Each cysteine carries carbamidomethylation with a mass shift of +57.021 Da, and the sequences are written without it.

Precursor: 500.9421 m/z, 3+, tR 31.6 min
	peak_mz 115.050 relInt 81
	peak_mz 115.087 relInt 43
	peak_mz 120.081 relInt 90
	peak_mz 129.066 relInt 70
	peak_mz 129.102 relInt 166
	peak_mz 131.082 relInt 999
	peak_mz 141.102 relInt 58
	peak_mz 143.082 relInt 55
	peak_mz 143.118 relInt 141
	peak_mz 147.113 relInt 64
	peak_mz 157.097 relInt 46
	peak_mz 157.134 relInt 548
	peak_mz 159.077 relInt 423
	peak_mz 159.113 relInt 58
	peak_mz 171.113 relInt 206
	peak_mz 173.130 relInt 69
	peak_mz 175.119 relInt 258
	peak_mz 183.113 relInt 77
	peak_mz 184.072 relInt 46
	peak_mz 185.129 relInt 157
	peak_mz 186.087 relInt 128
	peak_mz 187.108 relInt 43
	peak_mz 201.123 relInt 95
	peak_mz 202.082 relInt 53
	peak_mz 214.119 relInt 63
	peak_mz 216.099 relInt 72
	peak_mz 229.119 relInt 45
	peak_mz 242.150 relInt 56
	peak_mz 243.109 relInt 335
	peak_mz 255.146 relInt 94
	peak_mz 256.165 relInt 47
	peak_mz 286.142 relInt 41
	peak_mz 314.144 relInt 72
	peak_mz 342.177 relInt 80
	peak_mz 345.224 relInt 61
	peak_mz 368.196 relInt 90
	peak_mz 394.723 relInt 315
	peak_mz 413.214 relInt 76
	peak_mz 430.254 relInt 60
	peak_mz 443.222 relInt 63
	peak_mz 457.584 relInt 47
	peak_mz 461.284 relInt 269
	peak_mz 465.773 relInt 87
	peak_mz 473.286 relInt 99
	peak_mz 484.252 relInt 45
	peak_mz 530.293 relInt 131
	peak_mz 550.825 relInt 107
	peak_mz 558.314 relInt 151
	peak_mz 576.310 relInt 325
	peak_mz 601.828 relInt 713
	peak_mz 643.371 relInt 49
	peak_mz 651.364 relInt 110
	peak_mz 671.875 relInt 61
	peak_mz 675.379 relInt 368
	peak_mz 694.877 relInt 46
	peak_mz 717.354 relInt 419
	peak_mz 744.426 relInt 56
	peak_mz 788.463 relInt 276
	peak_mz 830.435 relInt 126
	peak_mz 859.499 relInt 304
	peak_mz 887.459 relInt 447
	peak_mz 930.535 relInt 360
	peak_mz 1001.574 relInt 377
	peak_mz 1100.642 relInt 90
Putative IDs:
#1 SAGGQVAAALVDTGKR (firm)
Chemical formula: C62H109N21O22
Theoretical neutral mass: 1499.8056 Da
Precursor mass error: -0.8 ppm
Precursor neutral mass: 1499.804 Da
Order taken from the database: S1-A2, G4-Q5, T13-K15
Peaks accounted for:
mz,ion
175.119,y1
461.284,y4
576.310,y5
675.379,y6
788.463,y7
859.499,y8
430.254,y8 2+
930.535,y9
465.773,y9 2+
1001.574,y10
1100.642,y11
550.825,y11 2+
643.371,y13 2+
671.875,y14 2+
159.077,b2
216.099,b3
131.082,a2
115.050,int(GG)
115.087,int(AA-CO)
129.066,int(AG)
143.082,int(AA)
143.118,int(VA-CO)
157.134,int(AL-CO)
171.113,int(VA)
185.129,int(AL)
186.087,int(GQ)
214.119,int(AAA)
242.150,int(VAA)
243.109,int(GGQ)
256.165,int(AAL)
314.144,int(AGGQ)
342.177,int(GGQV)

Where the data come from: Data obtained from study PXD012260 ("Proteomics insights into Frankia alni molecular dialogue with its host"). Sample species: Frankia alni ACN14a. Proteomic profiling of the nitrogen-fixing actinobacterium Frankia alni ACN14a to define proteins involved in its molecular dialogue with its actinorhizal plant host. Recorded for this sample: strain: ACN14a. Proteins were digested with trypsin. The peptides were measured on Q Exactive.